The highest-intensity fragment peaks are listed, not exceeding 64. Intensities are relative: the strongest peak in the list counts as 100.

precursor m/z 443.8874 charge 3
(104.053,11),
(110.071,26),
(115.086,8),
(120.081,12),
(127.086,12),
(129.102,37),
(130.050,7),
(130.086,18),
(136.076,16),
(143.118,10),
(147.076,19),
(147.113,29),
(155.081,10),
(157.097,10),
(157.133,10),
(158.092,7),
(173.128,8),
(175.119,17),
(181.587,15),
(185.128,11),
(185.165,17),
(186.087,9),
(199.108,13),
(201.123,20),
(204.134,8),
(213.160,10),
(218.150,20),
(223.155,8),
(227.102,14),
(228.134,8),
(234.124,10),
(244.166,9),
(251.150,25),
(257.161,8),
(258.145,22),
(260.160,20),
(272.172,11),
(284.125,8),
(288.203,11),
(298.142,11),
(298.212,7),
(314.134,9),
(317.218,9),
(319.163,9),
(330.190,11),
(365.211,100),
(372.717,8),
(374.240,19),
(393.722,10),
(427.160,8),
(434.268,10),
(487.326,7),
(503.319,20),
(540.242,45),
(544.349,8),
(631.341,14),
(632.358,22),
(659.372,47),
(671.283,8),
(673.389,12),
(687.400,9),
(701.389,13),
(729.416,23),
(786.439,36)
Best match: LHSSDMN(deam)GLVQK
How sure: 99%
Elemental formula: C55H92N16O20S; Monoisotopic mass: 1328.6395 Da; Precursor error: +0.7 ppm; Matched intensity: 34%; Bonds covered: 7 of 11; Protein match: Laminin subunit alpha-4 (LAMA4, Q16363); Residues: 608-619; Protein's organism: Homo sapiens
Peak identities: 104.05 (imm M); 110.07 (imm H); 129.10 (y1-H2O); 130.09 (y1-NH3); 147.11 (y1); 223.16 (a2); 244.17 (y4²⁺); 251.15 (b2); 257.16 (y2-H2O); 258.15 (y2-NH3); 330.19 (y6²⁺); 374.24 (y3); 427.16 (int(HSSD)); 487.33 (y4); 540.24 (b5); 544.35 (y5); 659.37 (y6); 671.28 (b6)

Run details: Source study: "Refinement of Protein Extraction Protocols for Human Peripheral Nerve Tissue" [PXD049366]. This sample is of Homo sapiens origin. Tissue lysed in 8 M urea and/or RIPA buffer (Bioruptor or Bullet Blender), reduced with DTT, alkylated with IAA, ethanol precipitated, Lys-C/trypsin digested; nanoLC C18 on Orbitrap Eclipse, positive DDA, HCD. Sample conditions: material: sural nerve tissue, fresh frozen; extract: RIPA buffer then 8 M urea, Bullet Blender; dose: 10000 µg tissue. Proteins were proteolysed with trypsin. For these measurements the instrument was Orbitrap Eclipse and fragmentation was done by HCD.